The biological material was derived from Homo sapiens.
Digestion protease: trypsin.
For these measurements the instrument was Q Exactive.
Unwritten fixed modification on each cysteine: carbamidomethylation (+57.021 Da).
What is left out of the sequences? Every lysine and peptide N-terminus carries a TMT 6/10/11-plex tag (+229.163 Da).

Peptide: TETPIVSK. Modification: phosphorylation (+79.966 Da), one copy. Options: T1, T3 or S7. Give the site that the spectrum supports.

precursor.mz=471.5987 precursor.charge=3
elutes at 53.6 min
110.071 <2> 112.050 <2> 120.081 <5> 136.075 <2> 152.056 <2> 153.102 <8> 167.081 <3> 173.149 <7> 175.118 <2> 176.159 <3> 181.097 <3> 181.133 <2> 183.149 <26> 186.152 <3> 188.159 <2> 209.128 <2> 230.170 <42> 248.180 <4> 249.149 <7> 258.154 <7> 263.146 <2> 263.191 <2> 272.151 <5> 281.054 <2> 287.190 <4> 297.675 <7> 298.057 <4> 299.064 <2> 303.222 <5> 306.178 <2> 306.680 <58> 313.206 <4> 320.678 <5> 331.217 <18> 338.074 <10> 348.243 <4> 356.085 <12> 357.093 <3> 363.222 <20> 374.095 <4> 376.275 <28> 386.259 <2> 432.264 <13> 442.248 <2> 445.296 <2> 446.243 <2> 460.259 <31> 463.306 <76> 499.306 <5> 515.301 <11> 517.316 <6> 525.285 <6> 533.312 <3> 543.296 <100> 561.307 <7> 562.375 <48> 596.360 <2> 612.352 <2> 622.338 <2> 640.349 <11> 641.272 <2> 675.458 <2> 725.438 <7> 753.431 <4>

It sits on T3: TET[+79.9663]PIVSK. The site that agrees with b1 at 331.217 and b2 at 460.259 is T3 and not T1. T3 fits y2 at 463.306, y3 at 562.375 and y4 at 675.458; the alternative, S7, fails to.

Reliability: 99%
Annotated peaks:
230.170  whole tag
303.222  a1
331.217  b1
376.275  y1
432.264  a2
442.248  b2-18
445.296  y2-18
460.259  b2
463.306  y2
543.296  b3-98
562.375  y3
640.349  b4-98
641.272  b3
675.458  y4
753.431  b5-98